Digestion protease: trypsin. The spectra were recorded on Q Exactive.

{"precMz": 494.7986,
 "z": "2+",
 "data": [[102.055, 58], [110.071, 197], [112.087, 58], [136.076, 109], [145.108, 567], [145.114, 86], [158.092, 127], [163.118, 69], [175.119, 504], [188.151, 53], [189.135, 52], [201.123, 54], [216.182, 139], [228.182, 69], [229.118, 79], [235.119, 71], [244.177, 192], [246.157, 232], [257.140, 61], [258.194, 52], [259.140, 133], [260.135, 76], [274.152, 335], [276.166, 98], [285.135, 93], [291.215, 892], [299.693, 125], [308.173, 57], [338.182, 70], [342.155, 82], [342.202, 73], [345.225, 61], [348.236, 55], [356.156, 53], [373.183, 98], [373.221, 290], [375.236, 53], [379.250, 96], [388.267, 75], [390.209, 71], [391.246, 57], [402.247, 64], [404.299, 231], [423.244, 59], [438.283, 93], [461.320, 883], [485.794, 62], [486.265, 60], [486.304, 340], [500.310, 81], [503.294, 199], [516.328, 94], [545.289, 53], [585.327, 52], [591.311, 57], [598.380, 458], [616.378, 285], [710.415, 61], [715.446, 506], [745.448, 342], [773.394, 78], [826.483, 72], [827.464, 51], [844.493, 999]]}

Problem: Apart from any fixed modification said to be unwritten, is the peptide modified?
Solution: Yes, this peptide carries an iTRAQ 4-plex tag on the N-terminus.

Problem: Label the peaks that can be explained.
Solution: 175.119 is y1 +R | 276.166 is y2 +T | 390.209 is y3 +N | 503.294 is y4 +I | 616.378 is y5 +I | 715.446 is y6 +V | 274.152 is b1 +[iTRAQ4plex]-E | 373.221 is b2 +V | 486.304 is b3 +I | 158.092 is y1-NH3 | 259.140 is y2-NH3 | 373.183 is y3-NH3 | 486.265 is y4-NH3 | 246.157 is a1 | 345.225 is a2 | 485.794 is precursor-H2O++ | 102.055 is immonium E | 112.087 is immonium R-NH3 | 145.108 is cleaved tag

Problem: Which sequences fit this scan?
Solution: {"[iTRAQ4plex]-EVIINTR": "99%"}

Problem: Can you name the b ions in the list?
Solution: b1, b2 and b3.

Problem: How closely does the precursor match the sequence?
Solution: Expected m/z 494.7990; deviation -0.8 ppm.

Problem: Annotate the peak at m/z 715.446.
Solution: The peak at m/z 715.446 belongs to y6, i.e. the last 6 residues (VIINTR), charge 1+.

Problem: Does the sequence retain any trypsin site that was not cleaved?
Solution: None.